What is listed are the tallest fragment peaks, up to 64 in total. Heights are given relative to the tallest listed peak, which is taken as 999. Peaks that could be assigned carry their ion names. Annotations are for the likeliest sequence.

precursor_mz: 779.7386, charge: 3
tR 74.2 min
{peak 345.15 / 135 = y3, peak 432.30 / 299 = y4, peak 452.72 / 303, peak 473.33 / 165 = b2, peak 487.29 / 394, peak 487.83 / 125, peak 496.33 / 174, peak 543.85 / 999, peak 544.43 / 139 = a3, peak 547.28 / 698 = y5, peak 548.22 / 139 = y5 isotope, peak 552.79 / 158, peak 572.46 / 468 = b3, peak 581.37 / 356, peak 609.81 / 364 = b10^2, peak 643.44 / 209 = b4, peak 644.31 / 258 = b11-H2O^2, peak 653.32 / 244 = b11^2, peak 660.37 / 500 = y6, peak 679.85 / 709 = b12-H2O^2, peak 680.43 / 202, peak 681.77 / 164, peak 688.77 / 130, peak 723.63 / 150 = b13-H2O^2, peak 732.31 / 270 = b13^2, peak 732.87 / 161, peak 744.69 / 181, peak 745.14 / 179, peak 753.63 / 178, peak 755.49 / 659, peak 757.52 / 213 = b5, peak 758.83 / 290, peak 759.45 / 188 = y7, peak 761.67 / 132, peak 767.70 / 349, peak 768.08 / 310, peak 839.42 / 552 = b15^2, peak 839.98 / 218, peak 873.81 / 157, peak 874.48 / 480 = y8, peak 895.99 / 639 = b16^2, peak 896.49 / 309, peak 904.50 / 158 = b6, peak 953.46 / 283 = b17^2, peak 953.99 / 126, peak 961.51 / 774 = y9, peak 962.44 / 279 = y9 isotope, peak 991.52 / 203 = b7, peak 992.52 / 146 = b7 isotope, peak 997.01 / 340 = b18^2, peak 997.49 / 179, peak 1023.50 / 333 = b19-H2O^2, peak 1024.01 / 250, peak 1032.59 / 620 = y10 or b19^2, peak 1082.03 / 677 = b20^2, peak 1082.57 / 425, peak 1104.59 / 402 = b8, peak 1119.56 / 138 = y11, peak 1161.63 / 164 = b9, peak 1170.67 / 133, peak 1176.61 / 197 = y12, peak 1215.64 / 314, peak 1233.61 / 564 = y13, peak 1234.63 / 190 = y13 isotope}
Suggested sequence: (tmtpro)-PAVANM(ox)SLGGSASDVLDSAVR
Confidence: 99%
Chemical formula: C91[13C]7H166N26[15N]2O35S | Calculated mass: 2336.1967 Da | Precursor mass error: -1.2 ppm | Bond coverage: 18 of 20 | From protein: Alkaline serine exoprotease A (KY5_0516c, A0A291Q224) | Taxon: Streptomyces formicae

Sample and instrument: Sample organism: Streptomyces formicae. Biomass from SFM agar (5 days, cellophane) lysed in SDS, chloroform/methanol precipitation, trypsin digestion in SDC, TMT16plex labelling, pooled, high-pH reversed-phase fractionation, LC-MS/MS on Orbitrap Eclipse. Sample details: material: whole-cell biomass; medium: SFM agar; time: 5 days growth. The enzyme used for digestion was trypsin. Fragmentation by CID; spectra measured on Orbitrap Eclipse. Low-resolution MS/MS; allow 0.5 m/z on fragment masses.